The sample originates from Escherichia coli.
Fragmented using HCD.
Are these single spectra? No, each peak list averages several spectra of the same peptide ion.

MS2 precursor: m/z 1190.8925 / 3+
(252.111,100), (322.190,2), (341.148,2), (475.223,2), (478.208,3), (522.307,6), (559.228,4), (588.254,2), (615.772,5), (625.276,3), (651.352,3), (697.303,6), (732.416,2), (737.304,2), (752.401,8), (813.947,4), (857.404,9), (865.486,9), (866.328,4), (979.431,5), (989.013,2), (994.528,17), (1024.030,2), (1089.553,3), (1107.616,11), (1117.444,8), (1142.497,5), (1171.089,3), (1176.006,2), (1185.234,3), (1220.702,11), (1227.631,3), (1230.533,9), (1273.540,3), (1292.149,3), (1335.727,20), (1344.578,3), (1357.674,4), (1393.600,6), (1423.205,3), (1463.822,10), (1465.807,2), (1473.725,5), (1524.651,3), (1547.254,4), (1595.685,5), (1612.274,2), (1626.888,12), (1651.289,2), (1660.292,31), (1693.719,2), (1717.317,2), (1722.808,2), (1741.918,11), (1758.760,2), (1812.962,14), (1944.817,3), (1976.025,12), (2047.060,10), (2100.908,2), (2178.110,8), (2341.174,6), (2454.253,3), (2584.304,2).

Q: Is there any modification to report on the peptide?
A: No.

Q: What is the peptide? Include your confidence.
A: HNPEFTMMELYMAYADYKDLIELTESLFR (secure)

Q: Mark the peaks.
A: 322.190 -> y2, 522.307 -> y4, 651.352 -> y5, 752.401 -> y6, 865.486 -> y7, 994.528 -> y8, 1107.616 -> y9, 1220.702 -> y10, 1335.727 -> y11, 1463.822 -> y12, 732.416 -> y12++, 1626.888 -> y13, 813.947 -> y13++, 1741.918 -> y14, 1812.962 -> y15, 1976.025 -> y16, 2047.060 -> y17, 1024.030 -> y17++, 2178.110 -> y18, 1089.553 -> y18++, 2341.174 -> y19, 1171.089 -> y19++, 2454.253 -> y20, 1227.631 -> y20++, 1292.149 -> y21++, 1357.674 -> y22++, 1423.205 -> y23++, 1473.725 -> y24++, 1547.254 -> y25++, 1660.292 -> y27++, 1717.317 -> y28++, 252.111 -> b2, 478.208 -> b4, 625.276 -> b5, 1117.444 -> b9, 559.228 -> b9++, 1230.533 -> b10, 615.772 -> b10++, 1393.600 -> b11, 697.303 -> b11++, 1524.651 -> b12, 1595.685 -> b13, 1758.760 -> b14, 1944.817 -> b16, 1176.006 -> b19++, 1651.289 -> y27-H2O++, 1185.234 -> precursor-NH3+++, 341.148 -> internal-NPE, 475.223 -> internal-PEFT, 737.304 -> internal-PEFTMM

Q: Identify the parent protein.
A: Lysine--tRNA ligase (lysS, P0A8N3), residues 271 to 299.

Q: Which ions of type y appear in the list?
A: y2, y4, y5, y6, y7, y8, y9, y10, y11, y12, y13, y14, y15, y16, y17, y18, y19, y20, y21, y22, y23, y24, y25, y27 and y28.

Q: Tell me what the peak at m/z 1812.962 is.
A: The ion y15 accounts for m/z 1812.962: the last 15 residues (ADYKDLIELTESLFR), charge 1+.